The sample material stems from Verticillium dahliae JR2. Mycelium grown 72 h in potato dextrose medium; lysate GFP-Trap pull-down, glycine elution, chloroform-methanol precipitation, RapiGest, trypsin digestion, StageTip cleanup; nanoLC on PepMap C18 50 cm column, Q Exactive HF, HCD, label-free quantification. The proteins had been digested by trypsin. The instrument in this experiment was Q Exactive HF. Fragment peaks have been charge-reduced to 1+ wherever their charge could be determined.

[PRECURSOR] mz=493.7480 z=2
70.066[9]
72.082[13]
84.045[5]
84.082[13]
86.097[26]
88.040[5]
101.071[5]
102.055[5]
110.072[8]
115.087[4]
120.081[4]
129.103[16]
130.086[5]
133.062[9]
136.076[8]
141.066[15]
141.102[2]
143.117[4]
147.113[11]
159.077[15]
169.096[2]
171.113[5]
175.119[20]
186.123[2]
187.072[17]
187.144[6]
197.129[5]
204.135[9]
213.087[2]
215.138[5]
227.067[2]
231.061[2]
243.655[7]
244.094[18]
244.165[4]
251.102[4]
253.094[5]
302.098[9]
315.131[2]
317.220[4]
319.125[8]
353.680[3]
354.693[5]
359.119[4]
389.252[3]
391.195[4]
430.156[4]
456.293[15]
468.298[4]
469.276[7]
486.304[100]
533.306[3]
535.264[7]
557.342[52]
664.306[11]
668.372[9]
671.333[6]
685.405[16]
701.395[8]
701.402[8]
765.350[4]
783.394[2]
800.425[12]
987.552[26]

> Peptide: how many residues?
9 residues.

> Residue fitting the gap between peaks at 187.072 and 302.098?
Spacing 115.026 -> aspartate (D), residue mass 115.027.

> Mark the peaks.
175.119 -> y1; 389.252 -> y3; 486.304 -> y4; 243.655 -> y4++; 557.342 -> y5; 685.405 -> y6; 800.425 -> y7; 187.072 -> b2; 302.098 -> b3; 430.156 -> b4; 468.298 -> y4-H2O; 469.276 -> y4-NH3; 668.372 -> y6-NH3; 783.394 -> y7-NH3; 159.077 -> a2; 141.102 -> AP-CO internal; 169.096 -> AP internal; 187.144 -> TI-CO internal; 197.129 -> TI-H2O internal; 215.138 -> TI internal; 231.061 -> DD internal; 244.094 -> DQ internal; 315.131 -> DQA internal; 359.119 -> DDQ internal; 70.066 -> P immonium; 84.045 -> Q-NH3 immonium; 86.097 -> L/I immonium; 88.040 -> D immonium; 101.071 -> Q immonium

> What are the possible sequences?
ADDQAPTIR
Probability: 99%
Close rivals: -

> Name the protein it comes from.
NAD(P)-binding domain-containing protein (BJF96_g4066, A0AA44WN63), residues 34 to 42; number of other genes with the same peptide: 1.